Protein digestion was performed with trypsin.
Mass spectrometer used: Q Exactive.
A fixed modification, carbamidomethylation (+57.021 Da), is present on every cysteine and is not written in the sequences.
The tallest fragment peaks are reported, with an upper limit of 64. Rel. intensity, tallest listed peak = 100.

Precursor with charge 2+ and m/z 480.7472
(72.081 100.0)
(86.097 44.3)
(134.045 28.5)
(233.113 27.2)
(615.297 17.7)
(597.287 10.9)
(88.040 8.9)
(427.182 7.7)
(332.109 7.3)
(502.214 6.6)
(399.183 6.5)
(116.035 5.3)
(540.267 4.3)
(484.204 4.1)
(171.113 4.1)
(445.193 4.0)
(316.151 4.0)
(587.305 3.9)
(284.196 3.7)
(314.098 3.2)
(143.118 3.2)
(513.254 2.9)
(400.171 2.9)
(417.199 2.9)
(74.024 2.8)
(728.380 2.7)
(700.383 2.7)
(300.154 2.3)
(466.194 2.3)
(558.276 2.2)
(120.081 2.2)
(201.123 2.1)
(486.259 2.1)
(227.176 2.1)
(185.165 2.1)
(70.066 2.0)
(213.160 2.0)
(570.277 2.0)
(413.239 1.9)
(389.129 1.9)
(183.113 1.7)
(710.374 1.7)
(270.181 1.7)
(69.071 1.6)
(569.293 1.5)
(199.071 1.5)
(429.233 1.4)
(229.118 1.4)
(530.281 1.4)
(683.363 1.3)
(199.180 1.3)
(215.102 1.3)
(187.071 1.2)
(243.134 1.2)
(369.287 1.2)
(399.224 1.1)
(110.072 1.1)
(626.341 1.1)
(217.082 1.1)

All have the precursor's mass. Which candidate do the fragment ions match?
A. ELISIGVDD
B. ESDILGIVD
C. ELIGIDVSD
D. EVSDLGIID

B, i.e. ESDILGIVD. Series b and y, matched ions: 2 for A, 8 for B, 3 for C and 3 for D.

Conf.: very strong, 99%
Marked peaks: Imm-V at 72.081; Imm-L/I at 86.097; Imm-D at 88.040; y_1-H2O at 116.035; y_1 at 134.045; internal-LG-CO at 143.118; internal-LG at 171.113; internal-IV-CO at 185.165; b_2-H2O at 199.071; internal-IL-CO at 199.180; internal-DI-CO at 201.123; internal-IV at 213.160; y_2-H2O at 215.102; b_2 at 217.082; internal-IL at 227.176; internal-DI at 229.118; y_2 at 233.113; internal-GIV at 270.181; internal-ILG at 284.196; b_3-H2O at 314.098; internal-SDI at 316.151; b_3 at 332.109; internal-DILG at 399.224; a_4 at 417.199; b_4-H2O at 427.182; internal-SDIL at 429.233; b_4 at 445.193; a_5 at 530.281; b_5-H2O at 540.267; b_5 at 558.276; a_6 at 587.305; b_6-H2O at 597.287; b_6 at 615.297; a_7 at 700.383; b_7-H2O at 710.374; b_7 at 728.380